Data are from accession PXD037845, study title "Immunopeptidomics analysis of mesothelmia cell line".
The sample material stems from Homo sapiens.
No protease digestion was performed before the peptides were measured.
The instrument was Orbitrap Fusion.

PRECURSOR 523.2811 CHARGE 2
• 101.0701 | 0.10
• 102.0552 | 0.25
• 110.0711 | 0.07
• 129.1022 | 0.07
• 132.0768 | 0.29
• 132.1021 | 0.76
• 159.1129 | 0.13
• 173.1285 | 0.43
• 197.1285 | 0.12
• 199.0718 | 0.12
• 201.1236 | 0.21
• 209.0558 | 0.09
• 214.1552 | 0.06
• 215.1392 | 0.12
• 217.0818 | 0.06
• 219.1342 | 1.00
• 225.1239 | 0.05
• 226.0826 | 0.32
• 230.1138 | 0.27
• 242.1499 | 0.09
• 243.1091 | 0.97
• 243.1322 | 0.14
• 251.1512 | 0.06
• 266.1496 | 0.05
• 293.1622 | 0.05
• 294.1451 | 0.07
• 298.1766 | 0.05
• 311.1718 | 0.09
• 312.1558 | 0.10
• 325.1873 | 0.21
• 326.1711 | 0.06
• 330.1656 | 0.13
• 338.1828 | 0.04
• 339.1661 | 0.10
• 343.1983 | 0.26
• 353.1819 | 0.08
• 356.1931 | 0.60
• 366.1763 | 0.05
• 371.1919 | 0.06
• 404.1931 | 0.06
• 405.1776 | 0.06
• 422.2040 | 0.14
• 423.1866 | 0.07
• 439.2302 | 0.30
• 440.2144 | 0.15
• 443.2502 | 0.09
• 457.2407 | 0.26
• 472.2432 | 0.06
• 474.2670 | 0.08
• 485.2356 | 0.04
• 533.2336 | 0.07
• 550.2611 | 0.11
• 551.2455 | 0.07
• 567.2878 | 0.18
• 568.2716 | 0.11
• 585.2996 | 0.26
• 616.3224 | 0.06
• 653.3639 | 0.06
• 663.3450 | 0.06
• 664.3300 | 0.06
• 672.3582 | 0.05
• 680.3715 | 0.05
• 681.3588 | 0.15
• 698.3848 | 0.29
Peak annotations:
- 132.1021: y(1) +L
- 219.1342: y(2) +S
- 243.1091: b(2) +NQ
- 356.1931: b(3) +I
- 457.2407: b(4) +T
- 585.2996: b(5) +Q
- 698.3848: b(6) +L
- 201.1236: y(2)-H2O
- 330.1656: y(3)-H2O
- 443.2502: y(4)-H2O
- 672.3582: y(6)-H2O
- 226.0826: b(2)-NH3
- 338.1828: b(3)-H2O
- 339.1661: b(3)-NH3
- 439.2302: b(4)-H2O
- 440.2144: b(4)-NH3
- 567.2878: b(5)-H2O
- 568.2716: b(5)-NH3
- 680.3715: b(6)-H2O
- 681.3588: b(6)-NH3
- 197.1285: internal IT-H2O
- 199.0718: internal ES-H2O
- 214.1552: internal QI-CO
- 215.1392: internal IT
- 217.0818: internal ES
- 225.1239: internal LE-H2O
- 230.1138: internal TQ
- 242.1499: internal QI
- 243.1322: internal LE
- 325.1873: internal QIT-H2O
- 343.1983: internal QIT
- 353.1819: internal QLE-H2O
- 371.1919: internal QLE
- 472.2432: internal TQLE
- 101.0701: imm(Q)
- 102.0552: imm(E)
Best match: NQITQLESL (99%)
Mods: none | Monoisotopic mass: 1044.5451 Da | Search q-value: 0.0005 | Protein: Centrosomal protein of 55 kDa (CEP55, Q53EZ4) | Location: 389-397 | Species: Homo sapiens | Measured neutral mass: 1044.548 Da